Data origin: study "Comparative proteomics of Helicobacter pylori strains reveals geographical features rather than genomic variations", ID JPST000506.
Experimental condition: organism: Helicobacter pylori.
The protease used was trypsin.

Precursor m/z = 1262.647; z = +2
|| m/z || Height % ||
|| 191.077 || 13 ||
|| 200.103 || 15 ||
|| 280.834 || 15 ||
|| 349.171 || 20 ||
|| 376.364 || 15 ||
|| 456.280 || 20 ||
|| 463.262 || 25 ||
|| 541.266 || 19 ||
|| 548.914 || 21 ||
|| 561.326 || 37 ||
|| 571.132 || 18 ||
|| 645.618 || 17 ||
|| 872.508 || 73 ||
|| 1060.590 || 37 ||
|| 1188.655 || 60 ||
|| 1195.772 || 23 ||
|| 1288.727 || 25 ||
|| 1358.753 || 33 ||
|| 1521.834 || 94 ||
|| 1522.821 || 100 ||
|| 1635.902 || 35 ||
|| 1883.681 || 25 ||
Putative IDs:
1. MSTEELAQIYAVQSTPTIVLSDK - 90%
PTMs: none
Monoisotopic mass: 2523.2778 Da
Share of listed intensity explained: 50%
Backbone bonds with an ion: 7 of 22
Precursor neutral mass: 2523.279 Da
Residues whose order the peaks leave open: M1-I9, A11-V12, S14-T15, P16-I18, V19-L20, S21-K23
What each peak is: 349.171 [y3+], 561.326 [y5+], 872.508 [y8+], 1060.590 [y10+], 1188.655 [y11+], 1358.753 [y13+], 1521.834 [y14+], 200.103 [AQ internal]